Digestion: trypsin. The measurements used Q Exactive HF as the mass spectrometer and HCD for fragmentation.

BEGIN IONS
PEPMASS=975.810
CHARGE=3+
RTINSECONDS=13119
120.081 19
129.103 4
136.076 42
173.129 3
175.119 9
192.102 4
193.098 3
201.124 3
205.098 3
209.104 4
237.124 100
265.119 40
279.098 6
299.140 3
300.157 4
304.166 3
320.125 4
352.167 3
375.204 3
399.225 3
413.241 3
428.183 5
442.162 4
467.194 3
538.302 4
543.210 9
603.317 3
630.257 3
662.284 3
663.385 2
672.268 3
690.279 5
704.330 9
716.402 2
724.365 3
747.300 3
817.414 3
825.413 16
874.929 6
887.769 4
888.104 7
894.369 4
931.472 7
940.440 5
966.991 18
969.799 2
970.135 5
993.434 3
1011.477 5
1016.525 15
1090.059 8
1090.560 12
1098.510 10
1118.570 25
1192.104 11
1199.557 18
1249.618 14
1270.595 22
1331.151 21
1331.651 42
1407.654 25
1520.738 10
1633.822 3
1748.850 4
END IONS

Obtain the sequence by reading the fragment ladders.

Precursor record: m/z 975.810 | charge 3+ | neutral mass 2924.408 Da.

y-ion ladder, read starting at the C-terminus, from H2O plus a proton (19.018):
y1 175.119: +156.101 = R
y ion 538.302: +363.183 = an unresolved gap
y ion 724.365: +186.063 = a mass that would fit W, or A + D, or E + G
y ion 825.413: +101.048 = T
y ion 940.440: +115.027 = D
y ion 1011.477: +71.037 = A
y ion 1098.510: +87.033 = S
y ion 1199.557: +101.047 = T
y ion 1270.595: +71.038 = A
y ion 1407.654: +137.059 = H
y ion 1520.738: +113.084 = L/I
y ion 1633.822: +113.084 = L/I
y ion 1748.850: +115.028 = D
Gap between the last y ion and the whole peptide (MH+): 1176.57 = an unresolved gap

b ions read from the N-terminal end; the starting point is a proton (1.007):
b2 265.119: +264.112 = a mass that would fit T + Y
b3 428.183: +163.064 = Y
b4 543.210: +115.027 = D
b5 690.279: +147.069 = F
b6 747.300: +57.021 = G
b7 894.369: +147.069 = F
b8 993.434: +99.065 = V

The complement of y 1748.850 lies 184.14 from b 993.434: a mass that would fit A + L/I

Putting the steps together: (264.112 Da)YDFGFV(184.14 Da)DLLHATSADT(186.063 Da)(363.183 Da)R. This is not a full sequence. L is written for L/I.

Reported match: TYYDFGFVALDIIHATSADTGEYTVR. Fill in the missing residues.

Gap 264.112 -> TY (264.111)
Gap 184.14 -> AL (184.121)
Gap 186.063 -> GE (186.064)
Gap 363.183 -> YTV (363.179)
Whole peptide: calculated 2924.387 Da, measured 2924.408.

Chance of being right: 99%
Matched peaks:
mz,ion
120.08,imm F
136.08,imm Y
173.13,internal TV-CO
175.12,y1
201.12,internal TV
205.10,internal FG
209.10,internal HA
237.12,a2
265.12,b2
279.10,internal YD
300.16,internal ALD
304.17,internal GFV
320.13,internal DFG
352.17,internal FGF
375.20,internal GFVA
399.23,internal VALD
413.24,internal ALDI
428.18,b3
442.16,internal YYD
467.19,internal DFGF
538.30,y4
543.21,b4
662.28,a5
672.27,b5-H2O
690.28,b5
704.33,y13²⁺
724.37,y6
747.30,b6
817.41,y15²⁺
825.41,y7
874.93,y16²⁺
887.77,y24³⁺
888.10,y24³⁺ M+1
894.37,b7
931.47,y17²⁺
940.44,y8
966.99,y18²⁺
969.80,precursor-H2O³⁺
970.14,precursor-NH3³⁺
993.43,b8
1011.48,y9
1016.53,y19²⁺
1090.06,y20²⁺
1090.56,y20²⁺ M+1
1098.51,y10
1118.57,y21²⁺
1192.10,y22²⁺
1199.56,y11
1249.62,y23²⁺
1270.60,y12
1331.15,y24²⁺
1331.65,y24²⁺ M+1
1407.65,y13
1520.74,y14
1633.82,y15
1748.85,y16